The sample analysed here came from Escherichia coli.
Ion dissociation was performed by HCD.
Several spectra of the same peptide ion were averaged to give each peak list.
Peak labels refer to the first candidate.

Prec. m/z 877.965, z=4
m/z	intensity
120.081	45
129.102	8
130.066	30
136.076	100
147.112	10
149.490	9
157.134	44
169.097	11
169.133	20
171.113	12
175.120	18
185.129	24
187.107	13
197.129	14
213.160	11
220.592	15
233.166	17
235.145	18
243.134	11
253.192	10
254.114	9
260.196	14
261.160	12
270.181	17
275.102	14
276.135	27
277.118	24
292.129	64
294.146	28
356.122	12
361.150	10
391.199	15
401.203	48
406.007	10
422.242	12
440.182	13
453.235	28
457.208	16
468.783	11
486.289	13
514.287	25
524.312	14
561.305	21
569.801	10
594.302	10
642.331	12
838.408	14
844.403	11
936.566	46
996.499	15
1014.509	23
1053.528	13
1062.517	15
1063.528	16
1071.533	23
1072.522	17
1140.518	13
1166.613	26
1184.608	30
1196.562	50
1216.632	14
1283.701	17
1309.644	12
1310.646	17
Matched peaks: [(147.112, "y1"), (260.196, "y2"), (561.305, "y4"), (838.408, "y6"), (1196.562, "y10"), (1309.644, "y11"), (185.129, "b2"), (401.203, "b4"), (514.287, "b5"), (129.102, "y1-18"), (157.134, "a2"), (486.289, "a5"), (422.242, "internal PQPV"), (642.331, "internal PSVMIN"), (136.076, "immonium Y"), (1310.646, "y11+i")]
Interpretation: AITDLPLPQPVVNSPSVMINLIGSDVNYDWLK
Confidence: fairly confident
PTMs: none; Chemical formula: C160H254N38O48S; Theoretical neutral mass: 3507.8323 Da; Explained intensity: 33%; Order not shown by the fragments: A1-I2, T3-D4, P6-L21, G23-V26, N27-Y28, D29-W30